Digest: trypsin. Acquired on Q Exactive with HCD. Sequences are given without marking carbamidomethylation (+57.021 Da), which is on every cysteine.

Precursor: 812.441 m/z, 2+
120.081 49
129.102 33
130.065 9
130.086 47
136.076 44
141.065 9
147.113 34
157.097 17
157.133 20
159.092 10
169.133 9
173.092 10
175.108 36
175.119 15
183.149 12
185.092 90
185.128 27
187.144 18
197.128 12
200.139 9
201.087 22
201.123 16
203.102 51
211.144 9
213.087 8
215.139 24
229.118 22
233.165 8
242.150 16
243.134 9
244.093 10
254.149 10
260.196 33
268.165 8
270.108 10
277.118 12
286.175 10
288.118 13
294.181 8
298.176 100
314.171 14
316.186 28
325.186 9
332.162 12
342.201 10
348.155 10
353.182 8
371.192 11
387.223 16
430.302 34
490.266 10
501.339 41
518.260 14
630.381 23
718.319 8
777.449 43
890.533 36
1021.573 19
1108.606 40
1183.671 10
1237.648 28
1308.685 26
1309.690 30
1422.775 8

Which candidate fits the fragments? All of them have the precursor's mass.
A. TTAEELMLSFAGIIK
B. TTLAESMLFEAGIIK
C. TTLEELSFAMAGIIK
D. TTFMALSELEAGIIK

The answer is TTLAESMLFEAGIIK, option B.

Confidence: confident, 99%
Matched peaks: imm(F) at 120.081; y1-18 at 129.102; y1-17 at 130.086; y1 at 147.113; int(LA-28) at 157.133; int(AE-28) at 173.092; a2 at 175.108; b2-18 at 185.092; int(LA) at 185.128; int(TL-28) at 187.144; int(TL-18) at 197.128; int(AE) at 201.087; b2 at 203.102; int(TL) at 215.139; int(AGI) at 242.150; y2 at 260.196; int(TLA-18) at 268.165; int(AES-18) at 270.108; int(FE) at 277.118; int(TLA) at 286.175; int(AES) at 288.118; b3-18 at 298.176; int(LAE) at 314.171; b3 at 316.186; int(SML) at 332.162; int(FEA) at 348.155; int(EAGI) at 371.192; b4 at 387.223; y4 at 430.302; y5 at 501.339; y6 at 630.381; y7 at 777.449; y8 at 890.533; y9 at 1021.573; y10 at 1108.606; y11 at 1237.648; y12 at 1308.685; y12 iso1 at 1309.690